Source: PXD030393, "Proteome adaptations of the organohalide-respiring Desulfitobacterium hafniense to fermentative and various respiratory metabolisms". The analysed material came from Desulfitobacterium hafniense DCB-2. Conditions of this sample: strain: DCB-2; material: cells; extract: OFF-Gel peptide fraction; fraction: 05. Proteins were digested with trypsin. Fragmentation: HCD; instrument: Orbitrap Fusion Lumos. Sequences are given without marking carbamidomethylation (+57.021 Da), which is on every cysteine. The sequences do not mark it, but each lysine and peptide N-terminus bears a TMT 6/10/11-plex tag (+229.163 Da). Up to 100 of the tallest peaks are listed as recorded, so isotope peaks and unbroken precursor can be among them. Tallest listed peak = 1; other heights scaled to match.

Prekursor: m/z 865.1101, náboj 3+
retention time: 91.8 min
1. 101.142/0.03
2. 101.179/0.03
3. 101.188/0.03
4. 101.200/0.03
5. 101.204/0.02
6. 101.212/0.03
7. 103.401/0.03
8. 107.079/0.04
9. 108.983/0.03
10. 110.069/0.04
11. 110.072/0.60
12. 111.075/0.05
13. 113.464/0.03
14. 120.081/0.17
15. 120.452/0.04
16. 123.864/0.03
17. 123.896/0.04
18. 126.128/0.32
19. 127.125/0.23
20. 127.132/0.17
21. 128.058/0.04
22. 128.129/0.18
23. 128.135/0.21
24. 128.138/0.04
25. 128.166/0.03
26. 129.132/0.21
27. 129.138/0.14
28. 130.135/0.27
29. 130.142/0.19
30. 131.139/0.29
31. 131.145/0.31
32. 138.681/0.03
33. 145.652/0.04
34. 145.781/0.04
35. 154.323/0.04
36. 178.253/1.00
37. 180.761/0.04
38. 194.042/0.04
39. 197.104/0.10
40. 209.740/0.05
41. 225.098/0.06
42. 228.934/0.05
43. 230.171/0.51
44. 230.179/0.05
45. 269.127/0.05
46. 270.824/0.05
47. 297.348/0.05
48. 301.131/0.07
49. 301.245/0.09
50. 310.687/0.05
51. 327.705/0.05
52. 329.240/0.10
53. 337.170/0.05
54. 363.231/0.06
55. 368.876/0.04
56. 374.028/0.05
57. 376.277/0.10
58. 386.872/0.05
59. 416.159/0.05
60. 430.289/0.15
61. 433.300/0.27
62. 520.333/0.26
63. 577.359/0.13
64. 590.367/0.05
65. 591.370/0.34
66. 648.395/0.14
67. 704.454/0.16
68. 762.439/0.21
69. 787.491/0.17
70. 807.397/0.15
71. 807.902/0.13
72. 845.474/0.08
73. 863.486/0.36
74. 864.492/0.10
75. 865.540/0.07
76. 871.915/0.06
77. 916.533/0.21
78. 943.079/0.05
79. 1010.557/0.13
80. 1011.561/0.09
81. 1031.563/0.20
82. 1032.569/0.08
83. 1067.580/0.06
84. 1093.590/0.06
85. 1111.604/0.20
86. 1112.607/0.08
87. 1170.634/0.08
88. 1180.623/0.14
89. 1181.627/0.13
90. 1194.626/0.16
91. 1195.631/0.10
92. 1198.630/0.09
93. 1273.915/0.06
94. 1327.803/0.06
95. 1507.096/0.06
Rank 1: VTFANTFTSHYDEM[+15.9949]IASGK (confidence 0.99)
PTMs: oxidation on M14; Intensity explained: 76%; Bonds covered: 16 of 18; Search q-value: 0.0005; Source protein: Metalloenzyme domain protein (Dhaf_0228, B8G0M7); Residues: 116-134; Precursor neutral mass: 2592.308 Da; Residues the ladder does not order: H10-D12
Ion assignments:
H immonium 110.072
whole tag 230.171
b6 863.486
y4 591.370
reporter 126.128
reporter 131.145
reporter 131.139
reporter 130.135
y2 433.300
y3 520.333
reporter 127.125
b5 762.439
reporter 129.132
reporter 128.135
y7-64 916.533
b8 1111.604
y8-64 1031.563
reporter 130.142
reporter 128.129
reporter 127.132
y6-64 787.491
F immonium 120.081
y9-64 1194.626
y5 704.454
b12^2+ 807.397
b2 430.289
reporter 129.138
b9-18 1180.623
b4 648.395
b3 577.359
b7 1010.557
b9-18 isotope 1181.627
b12^2+ isotope 807.902
b6 isotope 864.492
b1 329.240
int(SH-28) 197.104
y1 376.277
y9-64 isotope 1195.631
b7 isotope 1011.561
b9 1198.630
a1 301.245
a9 1170.634
b6-18 845.474
y8-64 isotope 1032.569
b8 isotope 1112.607
int(HY) 301.131
b13^2+ 871.915
b8-18 1093.590
int(SH) 225.098
H immonium isotope 111.075
int(HYD) 416.159
reporter 128.138